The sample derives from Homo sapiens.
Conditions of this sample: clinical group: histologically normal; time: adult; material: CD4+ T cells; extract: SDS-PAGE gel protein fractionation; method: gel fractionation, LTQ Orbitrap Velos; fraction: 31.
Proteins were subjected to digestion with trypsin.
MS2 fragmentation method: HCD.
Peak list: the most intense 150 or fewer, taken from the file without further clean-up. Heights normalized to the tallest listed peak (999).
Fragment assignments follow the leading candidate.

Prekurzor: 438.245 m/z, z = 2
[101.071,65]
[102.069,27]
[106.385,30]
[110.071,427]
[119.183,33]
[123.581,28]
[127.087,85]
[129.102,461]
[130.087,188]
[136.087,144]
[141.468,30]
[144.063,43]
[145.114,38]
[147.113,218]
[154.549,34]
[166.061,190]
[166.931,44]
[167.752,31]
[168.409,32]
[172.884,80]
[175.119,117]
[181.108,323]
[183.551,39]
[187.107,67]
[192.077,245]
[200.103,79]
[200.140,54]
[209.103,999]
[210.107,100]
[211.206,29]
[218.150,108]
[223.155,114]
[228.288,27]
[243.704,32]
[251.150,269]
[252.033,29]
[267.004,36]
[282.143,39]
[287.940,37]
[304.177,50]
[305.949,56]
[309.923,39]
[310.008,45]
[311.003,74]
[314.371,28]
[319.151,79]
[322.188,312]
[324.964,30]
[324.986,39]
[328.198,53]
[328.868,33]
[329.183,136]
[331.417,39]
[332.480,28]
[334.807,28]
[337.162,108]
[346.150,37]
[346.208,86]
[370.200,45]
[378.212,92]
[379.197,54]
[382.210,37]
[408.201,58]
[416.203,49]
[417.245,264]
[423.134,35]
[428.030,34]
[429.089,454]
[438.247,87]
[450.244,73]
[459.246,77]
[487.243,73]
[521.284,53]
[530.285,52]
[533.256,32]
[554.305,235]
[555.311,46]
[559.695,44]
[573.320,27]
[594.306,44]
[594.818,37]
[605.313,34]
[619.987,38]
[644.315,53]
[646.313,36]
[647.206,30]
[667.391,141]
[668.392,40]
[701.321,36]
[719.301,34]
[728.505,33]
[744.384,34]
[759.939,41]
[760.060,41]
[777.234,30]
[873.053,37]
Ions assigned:
| m/z | ion |
|---|---|
| 147.113 | y1 +K |
| 218.150 | y2 +A |
| 346.208 | y3 +Q |
| 417.245 | y4 +A |
| 554.305 | y5 +H |
| 667.391 | y6 +L |
| 209.103 | b2 +AH |
| 322.188 | b3 +L |
| 459.246 | b4 +H |
| 530.285 | b5 +A |
| 129.102 | y1-H2O |
| 130.087 | y1-NH3 |
| 200.140 | y2-H2O |
| 328.198 | y3-H2O |
| 329.183 | y3-NH3 |
| 304.177 | b3-H2O |
| 181.108 | a2 |
| 438.247 | p++ |
| 200.103 | int. AQ |
| 223.155 | int. HL-CO |
| 251.150 | int. HL |
| 337.162 | int. HAQ |
| 408.201 | int. HAQA |
| 450.244 | int. LHAQ |
| 101.071 | imm(Q) |
| 110.071 | imm(H) |
| 210.107 | b2 isotope |
| 555.311 | y5 isotope |
| 668.392 | y6 isotope |
ID: AHLHAQAK (confidence 0.99)
Modified residues: none; Formula: C38H62N14O10; Backbone bonds with an ion: 6 of 7; From protein: Tyrosyl-DNA phosphodiesterase 1 (TDP1, Q9NUW8); Position in protein: 236-243; Precursor neutral mass: 874.475 Da